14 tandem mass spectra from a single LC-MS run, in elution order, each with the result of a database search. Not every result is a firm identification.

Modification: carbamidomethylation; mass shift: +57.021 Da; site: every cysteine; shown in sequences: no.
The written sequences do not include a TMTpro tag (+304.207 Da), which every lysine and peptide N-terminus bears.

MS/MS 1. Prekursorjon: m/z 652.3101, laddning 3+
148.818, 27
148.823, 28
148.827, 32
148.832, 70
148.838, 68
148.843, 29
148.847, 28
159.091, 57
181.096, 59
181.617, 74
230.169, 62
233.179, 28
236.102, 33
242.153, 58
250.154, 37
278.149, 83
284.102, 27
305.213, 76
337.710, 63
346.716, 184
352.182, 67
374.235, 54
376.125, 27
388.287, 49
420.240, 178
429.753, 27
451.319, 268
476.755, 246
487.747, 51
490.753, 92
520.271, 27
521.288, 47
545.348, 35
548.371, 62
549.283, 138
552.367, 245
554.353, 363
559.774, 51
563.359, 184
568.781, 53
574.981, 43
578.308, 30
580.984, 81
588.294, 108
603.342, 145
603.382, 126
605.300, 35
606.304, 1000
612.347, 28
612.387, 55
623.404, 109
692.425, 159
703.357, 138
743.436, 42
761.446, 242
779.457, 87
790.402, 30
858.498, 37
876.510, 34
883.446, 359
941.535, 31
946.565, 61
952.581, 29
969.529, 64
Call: DEGPPT(+79.97)PSS(+79.97)ATK
Estimated probability: 0.98
Precursor error: +5.2 ppm; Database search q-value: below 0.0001; Taxon: Homo sapiens
Peaks accounted for:
- y1, 451.319
- y2, 552.367
- y3, 623.404
- y4, 790.402
- y6(2+), 487.747
- b1, 420.240
- b2, 549.283
- b3, 606.304
- b4, 703.357
- y4-H3PO4, 692.425
- y4-H3PO4(2+), 346.716
- y5-H3PO4, 779.457
- y6-H3PO4, 876.510
- b3-H2O, 588.294
- b6-H3PO4, 883.446
- a2, 521.288
- a3, 578.308
- int(PPT(+79.97)), 376.125
- cleaved tag, 305.213

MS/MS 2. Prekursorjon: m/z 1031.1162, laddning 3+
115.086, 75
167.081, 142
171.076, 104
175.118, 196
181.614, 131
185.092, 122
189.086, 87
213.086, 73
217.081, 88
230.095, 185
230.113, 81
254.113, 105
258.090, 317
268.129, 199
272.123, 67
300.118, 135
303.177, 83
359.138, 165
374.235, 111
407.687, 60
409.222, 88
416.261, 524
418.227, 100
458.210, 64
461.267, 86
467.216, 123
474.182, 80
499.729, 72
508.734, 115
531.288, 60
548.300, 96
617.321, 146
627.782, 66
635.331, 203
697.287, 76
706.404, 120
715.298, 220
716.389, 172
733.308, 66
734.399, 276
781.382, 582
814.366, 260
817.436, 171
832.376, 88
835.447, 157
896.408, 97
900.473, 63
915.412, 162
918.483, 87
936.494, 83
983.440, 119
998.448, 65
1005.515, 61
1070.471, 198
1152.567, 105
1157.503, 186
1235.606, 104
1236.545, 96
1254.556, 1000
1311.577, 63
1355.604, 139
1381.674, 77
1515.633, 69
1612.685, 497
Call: S(+79.97)SSSVTTSETQPCTPSSSDYSDLQR
Estimated probability: 0.50
Other contenders: SS(+79.97)SSVTTSETQPCTPSSSDYSDLQR, 0.35; SSS(+79.97)SVTTSETQPCTPSSSDYSDLQR, 0.10
Taxon: Homo sapiens
Peaks accounted for for the leading candidate:
- y1, 175.118
- y2, 303.177
- y3, 416.261
- y4, 531.288
- y6, 781.382
- y7, 896.408
- y8, 983.440
- y9, 1070.471
- y10, 1157.503
- y11, 1254.556
- y11(2+), 627.782
- y12, 1355.604
- y13, 1515.633
- y14, 1612.685
- b4, 733.308
- b5, 832.376
- y11-H2O, 1236.545
- b2-H3PO4, 461.267
- b3-H3PO4, 548.300
- b4-H3PO4, 635.331
- b4-H2O, 715.298
- b5-H3PO4, 734.399
- b5-H2O, 814.366
- b6-H3PO4, 835.447
- b6-H2O, 915.412
- b7-H3PO4, 936.494
- b9-H3PO4, 1152.567
- b11-H3PO4, 1381.674
- prec-H3PO4(3+), 998.448
- int(PS-H2O), 167.081
- int(TS-H2O), 171.076
- int(PS), 185.092
- int(TS), 189.086
- int(SE), 217.081
- int(PC-CO), 230.095
- int(TQ), 230.113
- int(PSS-H2O), 254.113
- int(PC), 258.090
- int(PSS), 272.123
- int(PCT), 359.138
- int(PSSSD), 474.182

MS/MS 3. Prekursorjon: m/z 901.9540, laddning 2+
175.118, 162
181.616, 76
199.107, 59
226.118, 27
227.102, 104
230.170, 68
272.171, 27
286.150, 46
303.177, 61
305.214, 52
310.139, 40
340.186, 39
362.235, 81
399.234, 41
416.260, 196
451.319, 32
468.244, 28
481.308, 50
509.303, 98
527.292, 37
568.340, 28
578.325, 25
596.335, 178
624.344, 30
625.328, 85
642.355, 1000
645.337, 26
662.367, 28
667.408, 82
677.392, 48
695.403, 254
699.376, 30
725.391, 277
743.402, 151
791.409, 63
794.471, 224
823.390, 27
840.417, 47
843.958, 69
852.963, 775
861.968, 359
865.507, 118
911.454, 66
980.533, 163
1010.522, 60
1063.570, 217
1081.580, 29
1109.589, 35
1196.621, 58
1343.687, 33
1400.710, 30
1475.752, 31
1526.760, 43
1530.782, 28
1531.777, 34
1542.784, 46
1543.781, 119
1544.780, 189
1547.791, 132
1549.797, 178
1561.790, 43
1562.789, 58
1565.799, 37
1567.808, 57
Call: GFSVVADT(+79.97)PELQR
Estimated probability: 0.99
Precursor error: -0.1 ppm; Taxon: Homo sapiens
Peaks accounted for:
- y1, 175.118
- y2, 303.177
- y3, 416.260
- y5, 642.355
- b1, 362.235
- b2, 509.303
- b3, 596.335
- b4, 695.403
- b5, 794.471
- b6, 865.507
- b7, 980.533
- y2-NH3, 286.150
- y3-NH3, 399.234
- y4-H2O, 527.292
- y5-H2O, 624.344
- y5-NH3, 625.328
- y6-H3PO4, 725.391
- y7-H3PO4, 840.417
- y8-H3PO4, 911.454
- y9-H3PO4, 1010.522
- y10-H3PO4, 1109.589
- y11-H3PO4, 1196.621
- y12-H3PO4, 1343.687
- b3-H2O, 578.325
- b4-H2O, 677.392
- b8-H3PO4, 1063.570
- a2, 481.308
- a3, 568.340
- a4, 667.408
- prec-H3PO4(2+), 852.963
- int(PE-CO), 199.107
- int(PE), 227.102
- int(PEL), 340.186
- int(PELQ), 468.244
- cleaved tag, 305.214

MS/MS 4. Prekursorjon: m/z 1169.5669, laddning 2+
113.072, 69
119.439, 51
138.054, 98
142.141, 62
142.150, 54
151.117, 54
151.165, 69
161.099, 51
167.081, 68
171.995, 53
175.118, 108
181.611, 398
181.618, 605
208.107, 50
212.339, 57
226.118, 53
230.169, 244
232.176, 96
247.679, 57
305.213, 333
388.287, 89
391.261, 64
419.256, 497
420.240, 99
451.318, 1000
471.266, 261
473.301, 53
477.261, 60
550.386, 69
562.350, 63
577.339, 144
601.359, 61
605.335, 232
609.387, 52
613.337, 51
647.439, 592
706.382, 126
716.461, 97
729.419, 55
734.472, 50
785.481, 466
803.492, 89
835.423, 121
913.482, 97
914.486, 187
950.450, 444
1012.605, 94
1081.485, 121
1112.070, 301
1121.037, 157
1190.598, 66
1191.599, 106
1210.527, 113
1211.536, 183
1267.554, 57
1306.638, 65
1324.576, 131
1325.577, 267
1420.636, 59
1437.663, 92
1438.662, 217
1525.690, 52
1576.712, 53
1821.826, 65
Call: NWTEDMEGGIS(+79.97)SPVK
Estimated probability: 0.55
Other contenders: NWTEDMEGGISS(+79.97)PVK, 0.40
Taxon: Homo sapiens
Peaks accounted for for the leading candidate:
- y1, 451.318
- y2, 550.386
- y3, 647.439
- y4, 734.472
- b1, 419.256
- b2, 605.335
- b3, 706.382
- b4, 835.423
- b5, 950.450
- b6, 1081.485
- b7, 1210.527
- b8, 1267.554
- b9, 1324.576
- b10, 1437.663
- y4-H2O, 716.461
- y5-H3PO4, 803.492
- b10-NH3, 1420.636
- a1, 391.261
- a2, 577.339
- cleaved tag, 305.213

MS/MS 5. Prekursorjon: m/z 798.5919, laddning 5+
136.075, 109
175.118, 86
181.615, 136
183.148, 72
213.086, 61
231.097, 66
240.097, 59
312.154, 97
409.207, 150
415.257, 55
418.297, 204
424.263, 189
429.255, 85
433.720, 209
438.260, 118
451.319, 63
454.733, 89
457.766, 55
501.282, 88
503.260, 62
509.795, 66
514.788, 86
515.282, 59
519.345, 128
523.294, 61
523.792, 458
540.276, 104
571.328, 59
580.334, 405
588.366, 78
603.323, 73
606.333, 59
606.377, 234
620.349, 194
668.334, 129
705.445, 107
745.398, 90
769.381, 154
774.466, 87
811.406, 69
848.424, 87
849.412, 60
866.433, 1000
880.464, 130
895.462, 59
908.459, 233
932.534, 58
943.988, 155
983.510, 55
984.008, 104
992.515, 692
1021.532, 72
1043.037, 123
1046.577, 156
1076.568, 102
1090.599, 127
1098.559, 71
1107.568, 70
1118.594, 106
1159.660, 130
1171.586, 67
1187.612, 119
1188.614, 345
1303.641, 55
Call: ITSVS(+79.97)TGNLCTEEQTPPPRPEAYPIPTQTYTR
Estimated probability: 0.80
Other contenders: ITSVST(+79.97)GNLCTEEQTPPPRPEAYPIPTQTYTR, 0.15
Taxon: Homo sapiens
Peaks accounted for for the leading candidate:
- y1, 175.118
- y4, 540.276
- y5, 668.334
- y6, 769.381
- y7, 866.433
- y7(2+), 433.720
- y9, 1076.568
- y15(2+), 895.462
- y16(2+), 943.988
- y17(2+), 992.515
- y18(2+), 1043.037
- y20(2+), 1171.586
- b1, 418.297
- b2, 519.345
- b3, 606.377
- b4, 705.445
- y7-H2O, 848.424
- y7-NH3, 849.412
- y17-H2O(2+), 983.510
- y17-NH3(2+), 984.008
- y19-NH3(2+), 1098.559
- b3-H2O, 588.366
- b5-H3PO4, 774.466
- b7-H3PO4, 932.534
- b8-H3PO4, 1046.577
- b9-H3PO4, 1159.660
- int(TE-H2O), 213.086
- int(TE), 231.097
- imm(Y), 136.075

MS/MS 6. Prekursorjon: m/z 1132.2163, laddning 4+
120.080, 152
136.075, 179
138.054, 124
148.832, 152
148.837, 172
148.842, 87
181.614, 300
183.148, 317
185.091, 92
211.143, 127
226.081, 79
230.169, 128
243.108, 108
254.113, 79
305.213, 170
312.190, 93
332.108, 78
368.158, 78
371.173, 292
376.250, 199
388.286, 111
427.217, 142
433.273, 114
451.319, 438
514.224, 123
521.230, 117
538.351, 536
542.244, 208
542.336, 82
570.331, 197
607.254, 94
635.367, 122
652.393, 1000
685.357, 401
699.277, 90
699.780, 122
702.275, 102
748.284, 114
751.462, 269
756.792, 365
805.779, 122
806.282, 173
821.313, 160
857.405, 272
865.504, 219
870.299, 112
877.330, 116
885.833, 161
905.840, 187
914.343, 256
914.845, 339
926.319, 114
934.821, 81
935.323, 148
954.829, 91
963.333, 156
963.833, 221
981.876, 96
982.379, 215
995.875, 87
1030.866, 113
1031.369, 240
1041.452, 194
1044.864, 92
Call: AGHDGDS(+79.97)DGDS(+79.97)DDEEGYFICPITDDPSSNQNVNSK
Estimated probability: 0.99
Precursor error: +0.3 ppm; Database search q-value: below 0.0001; Taxon: Homo sapiens
Peaks accounted for:
- y1, 451.319
- y2, 538.351
- y3, 652.393
- y4, 751.462
- y5, 865.504
- b1, 376.250
- b2, 433.273
- b3, 570.331
- b4, 685.357
- b6, 857.405
- y3-NH3, 635.367
- b8-H3PO4, 1041.452
- b8-H3PO4(2+), 521.230
- b10-H3PO4(2+), 607.254
- b13-H3PO4(2+), 805.779
- b14-H3PO4(2+), 870.299
- b15-H3PO4(2+), 934.821
- b16-H3PO4(2+), 963.333
- b17-H3PO4(2+), 1044.864
- a3, 542.336
- int(PI-CO), 183.148
- int(PS), 185.091
- int(PI), 211.143
- int(NQ), 243.108
- int(PIT), 312.190
- int(TDD), 332.108
- int(GYF), 368.158
- int(ICP), 371.173
- int(PITD), 427.217
- int(PSSNQ), 514.224
- int(PITDD), 542.244
- imm(F), 120.080
- imm(Y), 136.075
- cleaved tag, 305.213
- b13-H3PO4(2+) M+1, 806.282
- b15-H3PO4(2+) M+1, 935.323
- b16-H3PO4(2+) M+1, 963.833

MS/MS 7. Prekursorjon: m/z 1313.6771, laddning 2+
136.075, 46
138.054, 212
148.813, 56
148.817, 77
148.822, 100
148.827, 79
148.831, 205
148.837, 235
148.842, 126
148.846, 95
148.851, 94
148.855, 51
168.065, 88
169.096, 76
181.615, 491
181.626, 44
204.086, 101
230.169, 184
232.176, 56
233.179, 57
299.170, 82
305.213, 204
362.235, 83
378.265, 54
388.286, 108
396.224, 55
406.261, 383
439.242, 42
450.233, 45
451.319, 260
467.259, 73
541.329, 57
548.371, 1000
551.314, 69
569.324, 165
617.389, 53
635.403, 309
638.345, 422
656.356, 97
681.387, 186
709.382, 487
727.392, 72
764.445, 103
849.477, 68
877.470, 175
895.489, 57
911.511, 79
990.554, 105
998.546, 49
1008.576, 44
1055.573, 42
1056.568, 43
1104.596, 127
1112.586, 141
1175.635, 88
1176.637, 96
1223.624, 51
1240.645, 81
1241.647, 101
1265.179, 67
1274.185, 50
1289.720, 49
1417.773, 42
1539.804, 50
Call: TYS(+79.97)APAINAIQGGSFESPK
Estimated probability: 0.99
Precursor error: +2.3 ppm; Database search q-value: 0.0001; Taxon: Homo sapiens
Peaks accounted for:
- y1, 451.319
- y2, 548.371
- y3, 635.403
- y4, 764.445
- y5, 911.511
- y6, 998.546
- y7, 1055.573
- y8, 1112.586
- y9, 1240.645
- b1, 406.261
- b2, 569.324
- y3-H2O, 617.389
- y9-NH3, 1223.624
- b2-H2O, 551.314
- b3-H3PO4, 638.345
- b4-H3PO4, 709.382
- b6-H3PO4, 877.470
- b7-H3PO4, 990.554
- b8-H3PO4, 1104.596
- b9-H3PO4, 1175.635
- a1, 378.265
- a2, 541.329
- int(AP), 169.096
- int(AIN), 299.170
- int(PAIN), 396.224
- int(PAINA), 467.259
- imm(Y), 136.075
- cleaved tag, 305.213
- y7 M+1, 1056.568
- b9-H3PO4 M+1, 1176.637
- y9 M+1, 1241.647

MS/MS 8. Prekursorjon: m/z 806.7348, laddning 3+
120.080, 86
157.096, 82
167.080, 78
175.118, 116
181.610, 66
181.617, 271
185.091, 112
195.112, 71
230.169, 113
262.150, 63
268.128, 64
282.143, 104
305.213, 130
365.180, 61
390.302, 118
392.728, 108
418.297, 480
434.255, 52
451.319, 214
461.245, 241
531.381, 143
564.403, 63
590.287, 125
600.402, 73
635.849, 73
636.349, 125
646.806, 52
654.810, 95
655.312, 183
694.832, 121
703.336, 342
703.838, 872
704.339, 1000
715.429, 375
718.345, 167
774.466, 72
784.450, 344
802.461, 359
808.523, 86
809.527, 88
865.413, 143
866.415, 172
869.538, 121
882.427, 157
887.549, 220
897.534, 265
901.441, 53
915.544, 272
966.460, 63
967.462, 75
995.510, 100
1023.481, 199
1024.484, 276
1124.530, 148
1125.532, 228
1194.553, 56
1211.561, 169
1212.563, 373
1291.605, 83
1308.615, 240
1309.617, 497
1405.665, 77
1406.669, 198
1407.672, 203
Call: LLS(+79.97)DSLPPSTGTFQEAQSR
Estimated probability: 0.98
Precursor error: +1.1 ppm; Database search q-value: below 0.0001; Taxon: Homo sapiens
Peaks accounted for:
- y1, 175.118
- y2, 262.150
- y4, 461.245
- y5, 590.287
- y6, 718.345
- y7, 865.413
- y8, 966.460
- y9, 1023.481
- y10, 1124.530
- y11, 1211.561
- y12, 1308.615
- y12(2+), 654.810
- y13, 1405.665
- y13(2+), 703.336
- b1, 418.297
- b2, 531.381
- b3-H3PO4, 600.402
- b4-H3PO4, 715.429
- b5-H3PO4, 802.461
- b5-H2O, 882.427
- b6-H3PO4, 915.544
- b6-H2O, 995.510
- a1, 390.302
- int(PPS), 282.143
- imm(F), 120.080
- cleaved tag, 305.213
- y8 M+1, 967.462

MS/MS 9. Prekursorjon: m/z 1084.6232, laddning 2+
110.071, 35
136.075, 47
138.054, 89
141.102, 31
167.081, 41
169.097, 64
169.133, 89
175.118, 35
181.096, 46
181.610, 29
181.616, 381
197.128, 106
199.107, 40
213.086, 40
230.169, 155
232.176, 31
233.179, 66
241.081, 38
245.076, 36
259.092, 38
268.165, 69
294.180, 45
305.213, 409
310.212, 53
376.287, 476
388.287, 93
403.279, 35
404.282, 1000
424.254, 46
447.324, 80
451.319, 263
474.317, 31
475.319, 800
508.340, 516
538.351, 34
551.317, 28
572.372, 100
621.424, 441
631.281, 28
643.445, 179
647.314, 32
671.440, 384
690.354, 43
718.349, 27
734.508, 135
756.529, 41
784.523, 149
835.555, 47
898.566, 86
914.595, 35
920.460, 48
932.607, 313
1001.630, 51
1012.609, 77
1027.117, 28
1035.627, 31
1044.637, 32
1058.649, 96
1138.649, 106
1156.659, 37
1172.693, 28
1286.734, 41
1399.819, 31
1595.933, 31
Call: VAPVINNGS(+79.97)PTILGK
Estimated probability: 0.99
Precursor error: +2.6 ppm; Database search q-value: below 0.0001; Taxon: Homo sapiens
Peaks accounted for:
- y1, 451.319
- y2, 508.340
- y3, 621.424
- y4, 734.508
- y5, 835.555
- y6, 932.607
- b1, 404.282
- b2, 475.319
- b3, 572.372
- b4, 671.440
- b5, 784.523
- b6, 898.566
- b7, 1012.609
- y6-H2O, 914.595
- y7-H3PO4, 1001.630
- y8-H3PO4, 1058.649
- y9-H3PO4, 1172.693
- y10-H3PO4, 1286.734
- y11-H3PO4, 1399.819
- y13-H3PO4, 1595.933
- b9-H3PO4, 1138.649
- a1, 376.287
- a2, 447.324
- a4, 643.445
- a5, 756.529
- prec-H3PO4(2+), 1035.627
- int(AP-CO), 141.102
- int(AP), 169.097
- int(PV-CO), 169.133
- int(PT-H2O), 181.096
- int(PV), 197.128
- int(PT), 199.107
- int(APV), 268.165
- int(PVI), 310.212
- int(PVIN), 424.254
- cleaved tag, 305.213

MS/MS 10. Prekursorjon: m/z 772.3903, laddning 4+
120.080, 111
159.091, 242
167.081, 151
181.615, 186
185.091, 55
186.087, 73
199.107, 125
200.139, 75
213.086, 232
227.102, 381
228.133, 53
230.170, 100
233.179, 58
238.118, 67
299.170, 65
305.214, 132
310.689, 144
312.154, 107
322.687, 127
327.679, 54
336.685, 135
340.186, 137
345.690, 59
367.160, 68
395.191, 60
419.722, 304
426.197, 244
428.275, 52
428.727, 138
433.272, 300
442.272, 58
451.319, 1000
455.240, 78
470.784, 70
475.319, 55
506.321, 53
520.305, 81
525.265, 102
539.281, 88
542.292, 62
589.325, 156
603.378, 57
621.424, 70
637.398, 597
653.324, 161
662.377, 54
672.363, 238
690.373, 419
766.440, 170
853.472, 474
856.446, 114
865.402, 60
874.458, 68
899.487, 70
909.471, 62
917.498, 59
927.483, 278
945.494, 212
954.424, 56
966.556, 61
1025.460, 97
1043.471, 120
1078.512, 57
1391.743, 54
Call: QSS(+79.97)TPSAPELGQQPDVNISEWK
Estimated probability: 0.70
Other contenders: QSST(+79.97)PSAPELGQQPDVNISEWK, 0.25
Taxon: Homo sapiens
Peaks accounted for for the leading candidate:
- y1, 451.319
- y2, 637.398
- y3, 766.440
- y4, 853.472
- y5, 966.556
- y9, 1391.743
- b1, 433.272
- b2, 520.305
- b7, 1043.471
- y2-NH3(2+), 310.689
- b3-H3PO4, 589.325
- b4-H3PO4, 690.373
- b6-H3PO4, 874.458
- b6-H2O, 954.424
- b7-H3PO4, 945.494
- b7-H2O, 1025.460
- int(PS-H2O), 167.081
- int(PS), 185.091
- int(GQ), 186.087
- int(TP), 199.107
- int(NI-CO), 200.139
- int(PD), 213.086
- int(PE), 227.102
- int(NI), 228.133
- int(LGQ), 299.170
- int(PDV), 312.154
- int(PEL), 340.186
- int(PDVN), 426.197
- int(PELGQ), 525.265
- int(PDVNI), 539.281
- int(PELGQQ), 653.324
- imm(W), 159.091
- cleaved tag, 305.214

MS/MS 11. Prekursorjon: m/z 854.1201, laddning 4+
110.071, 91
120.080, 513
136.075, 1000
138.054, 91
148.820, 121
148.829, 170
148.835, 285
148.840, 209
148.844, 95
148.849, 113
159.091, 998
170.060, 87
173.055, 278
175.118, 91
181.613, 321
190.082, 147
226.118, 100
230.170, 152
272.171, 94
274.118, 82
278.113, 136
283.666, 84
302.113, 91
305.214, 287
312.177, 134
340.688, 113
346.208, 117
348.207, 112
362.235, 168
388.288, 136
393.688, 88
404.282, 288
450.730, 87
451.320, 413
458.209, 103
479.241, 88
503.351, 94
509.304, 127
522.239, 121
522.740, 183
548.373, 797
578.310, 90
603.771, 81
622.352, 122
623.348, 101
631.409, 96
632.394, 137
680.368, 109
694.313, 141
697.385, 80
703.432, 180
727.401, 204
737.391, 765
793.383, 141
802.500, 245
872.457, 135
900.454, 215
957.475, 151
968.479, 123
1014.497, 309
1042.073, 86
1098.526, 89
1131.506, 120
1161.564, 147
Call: GFGGGGYGGFYNSDGYGGNYNSQGVDWWGN
Estimated probability: 0.90
Precursor error: +3.1 ppm; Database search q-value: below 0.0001
Peaks accounted for:
- y2, 190.082
- b1, 362.235
- b2, 509.304
- b4, 623.348
- b5, 680.368
- b6, 737.391
- b7, 900.454
- b8, 957.475
- b9, 1014.497
- b10, 1161.564
- y2-NH3, 173.055
- a7, 872.457
- int(GGY), 278.113
- imm(F), 120.080
- imm(Y), 136.075
- imm(W), 159.091
- cleaved tag, 305.214

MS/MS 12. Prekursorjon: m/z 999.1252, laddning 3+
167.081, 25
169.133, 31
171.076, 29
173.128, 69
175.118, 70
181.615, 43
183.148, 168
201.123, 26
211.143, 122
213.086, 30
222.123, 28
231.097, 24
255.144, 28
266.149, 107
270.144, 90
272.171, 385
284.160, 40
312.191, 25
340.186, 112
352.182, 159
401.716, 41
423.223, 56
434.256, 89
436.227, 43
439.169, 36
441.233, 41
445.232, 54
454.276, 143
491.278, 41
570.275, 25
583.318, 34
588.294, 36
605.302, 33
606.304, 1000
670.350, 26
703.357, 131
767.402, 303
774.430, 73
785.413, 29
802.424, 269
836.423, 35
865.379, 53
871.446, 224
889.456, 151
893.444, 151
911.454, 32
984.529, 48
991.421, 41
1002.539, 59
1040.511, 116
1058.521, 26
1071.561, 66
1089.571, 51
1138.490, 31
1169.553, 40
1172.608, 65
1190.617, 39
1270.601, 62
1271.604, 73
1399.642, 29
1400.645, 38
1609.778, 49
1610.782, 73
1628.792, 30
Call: EGDPVSLSTPLETEFGS(+79.97)PSELS(+79.97)PR
Estimated probability: 0.90
Other contenders: EGDPVSLSTPLET(+79.97)EFGSPSELS(+79.97)PR, 0.05
Precursor error: +2.2 ppm; Taxon: Homo sapiens
Peaks accounted for for the leading candidate:
- y1, 175.118
- y2, 272.171
- y3, 439.169
- y7, 865.379
- b1, 434.256
- b2, 491.278
- b3, 606.304
- b4, 703.357
- b5, 802.424
- b6, 889.456
- b7, 1002.539
- b8, 1089.571
- b9, 1190.617
- y2-NH3, 255.144
- y4-H3PO4, 454.276
- y5-H3PO4, 583.318
- y6-H3PO4, 670.350
- y7-H3PO4, 767.402
- y9-H3PO4, 991.421
- y10-H3PO4, 1138.490
- b3-H2O, 588.294
- b6-H2O, 871.446
- b7-H2O, 984.529
- b8-H2O, 1071.561
- b9-H2O, 1172.608
- a5, 774.430
- int(SL-CO), 173.128
- int(PL-CO), 183.148
- int(SL), 201.123
- int(PL), 211.143
- int(DP), 213.086
- int(ET), 231.097
- int(PVS-H2O), 266.149
- int(PVS), 284.160
- int(TPL), 312.191
- int(PLE), 340.186
- int(TPLE), 441.233
- int(PLETE), 570.275

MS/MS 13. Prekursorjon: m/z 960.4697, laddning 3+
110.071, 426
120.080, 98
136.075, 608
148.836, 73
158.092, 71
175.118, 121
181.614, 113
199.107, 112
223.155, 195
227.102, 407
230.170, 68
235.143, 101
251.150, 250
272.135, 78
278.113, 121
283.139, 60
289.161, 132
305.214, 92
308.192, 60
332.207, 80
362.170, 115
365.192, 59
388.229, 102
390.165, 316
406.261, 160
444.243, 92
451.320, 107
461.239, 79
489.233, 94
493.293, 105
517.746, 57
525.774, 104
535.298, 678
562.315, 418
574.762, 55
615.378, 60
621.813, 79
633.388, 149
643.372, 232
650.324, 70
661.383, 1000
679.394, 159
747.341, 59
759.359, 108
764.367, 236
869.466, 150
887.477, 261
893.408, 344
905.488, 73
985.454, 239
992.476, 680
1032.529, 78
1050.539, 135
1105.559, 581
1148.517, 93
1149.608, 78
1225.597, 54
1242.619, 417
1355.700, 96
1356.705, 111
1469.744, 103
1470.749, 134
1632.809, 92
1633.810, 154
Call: TSS(+79.97)VPEYVYNLHLVENDFVGGR
Estimated probability: 0.95
Precursor error: +0.3 ppm; Taxon: Homo sapiens
Peaks accounted for:
- y1, 175.118
- y3, 289.161
- y4, 388.229
- y5, 535.298
- y6, 650.324
- y7, 764.367
- y8, 893.408
- y9, 992.476
- y10, 1105.559
- y11, 1242.619
- y11(2+), 621.813
- y12, 1355.700
- y13, 1469.744
- y14, 1632.809
- b1, 406.261
- b2, 493.293
- b4, 759.359
- b6, 985.454
- b7, 1148.517
- y1-NH3, 158.092
- y3-NH3, 272.135
- y7-NH3, 747.341
- y11-NH3, 1225.597
- b3-H3PO4, 562.315
- b4-H3PO4, 661.383
- b6-H3PO4, 887.477
- b7-H3PO4, 1050.539
- b8-H3PO4, 1149.608
- int(PE-CO), 199.107
- int(LH-CO), 223.155
- int(PE), 227.102
- int(LH), 251.150
- int(YN), 278.113
- int(DFV), 362.170
- int(NLH), 365.192
- int(PEY), 390.165
- int(VPEY), 489.233
- imm(H), 110.071
- imm(F), 120.080
- imm(Y), 136.075
- cleaved tag, 305.214
- y12 M+1, 1356.705
- y13 M+1, 1470.749
- y14 M+1, 1633.810

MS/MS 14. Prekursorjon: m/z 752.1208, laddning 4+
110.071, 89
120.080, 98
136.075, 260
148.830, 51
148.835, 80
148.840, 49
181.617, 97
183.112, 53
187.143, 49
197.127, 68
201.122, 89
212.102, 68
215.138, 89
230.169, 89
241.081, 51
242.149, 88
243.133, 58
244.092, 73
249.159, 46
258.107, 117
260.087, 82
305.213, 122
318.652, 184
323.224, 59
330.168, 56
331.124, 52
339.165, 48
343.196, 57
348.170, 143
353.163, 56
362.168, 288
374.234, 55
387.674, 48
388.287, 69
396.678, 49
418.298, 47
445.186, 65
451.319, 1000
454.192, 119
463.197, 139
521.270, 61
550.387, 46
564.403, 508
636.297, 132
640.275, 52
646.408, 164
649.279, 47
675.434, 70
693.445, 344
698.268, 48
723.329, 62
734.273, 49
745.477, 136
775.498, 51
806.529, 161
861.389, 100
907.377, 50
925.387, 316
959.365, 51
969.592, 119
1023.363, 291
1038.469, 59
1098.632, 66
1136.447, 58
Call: S(+79.97)M(+15.99)DSSDLSDGAVTLQEYLELK
Estimated probability: 0.99
Precursor error: +1.9 ppm; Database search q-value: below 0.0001; Taxon: Homo sapiens
Peaks accounted for:
- y1, 451.319
- y2, 564.403
- y3, 693.445
- y4, 806.529
- y5, 969.592
- y6, 1098.632
- b3, 734.273
- b6, 1023.363
- b7, 1136.447
- y3-H2O, 675.434
- b2-H3PO4, 521.270
- b3-H3PO4, 636.297
- b4-H3PO4, 723.329
- b6-H3PO4, 925.387
- b6-CH4SO, 959.365
- b7-H3PO4, 1038.469
- int(LS-H2O), 183.112
- int(TL-CO), 187.143
- int(TL-H2O), 197.127
- int(LS), 201.122
- int(TL), 215.138
- int(LQ), 242.149
- int(LE), 243.133
- int(DGA), 244.092
- int(QE), 258.107
- int(SDG), 260.087
- int(SDGA), 331.124
- int(TLQ), 343.196
- imm(Y), 136.075
- cleaved tag, 305.213

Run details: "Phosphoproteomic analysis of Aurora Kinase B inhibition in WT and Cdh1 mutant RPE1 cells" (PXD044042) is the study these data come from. The material is from Homo sapiens. Digest: trypsin. MS instrument: Orbitrap Eclipse | fragmentation: HCD.